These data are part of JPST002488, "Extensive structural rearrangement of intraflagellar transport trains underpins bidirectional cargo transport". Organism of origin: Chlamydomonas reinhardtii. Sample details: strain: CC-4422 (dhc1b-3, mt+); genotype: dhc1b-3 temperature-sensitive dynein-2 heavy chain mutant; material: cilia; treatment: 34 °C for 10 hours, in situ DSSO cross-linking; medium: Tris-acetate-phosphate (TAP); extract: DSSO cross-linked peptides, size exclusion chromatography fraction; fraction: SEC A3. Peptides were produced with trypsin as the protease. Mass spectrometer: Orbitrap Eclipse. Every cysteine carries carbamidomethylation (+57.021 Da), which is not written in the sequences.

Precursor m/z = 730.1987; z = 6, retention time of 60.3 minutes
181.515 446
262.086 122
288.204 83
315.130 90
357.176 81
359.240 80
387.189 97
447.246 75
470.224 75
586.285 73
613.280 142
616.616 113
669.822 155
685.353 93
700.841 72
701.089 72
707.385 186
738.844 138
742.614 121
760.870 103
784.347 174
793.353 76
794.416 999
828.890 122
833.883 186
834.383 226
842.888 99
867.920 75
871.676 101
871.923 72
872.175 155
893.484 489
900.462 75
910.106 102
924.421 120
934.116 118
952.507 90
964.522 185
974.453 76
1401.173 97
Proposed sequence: M[+15.9949]NPEESSAHLLICSVYVAQDKPELAVSALDQAVSSNFAIR (fairly high)
Modifications: oxidation on M1 | Molecular formula: C189H303N51O64S2 | Calculated mass: 4375.1464 Da | Error: +0.5 ppm | Intensity explained: 63% | Bonds covered: 13 of 39 | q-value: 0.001
Labelled peaks:
* 794.416 = y_7
* 893.484 = y_8
* 834.383 = b_15-18^2 iso1
* 707.385 = y_6
* 833.883 = b_15-18^2
* 964.522 = y_9
* 784.347 = b_14-18^2
* 669.822 = b_12^2
* 613.280 = b_11^2
* 262.086 = b_2
* 924.421 = b_16^2
* 910.106 = b_24^3
* 842.888 = b_15^2
* 387.189 = internal-SALD
* 315.130 = internal-AQD
* 288.204 = y_2
* 357.176 = internal-LDQ
* 359.240 = y_3
* 793.353 = b_14^2
* 447.246 = y_8^2
* 470.224 = internal-DKPE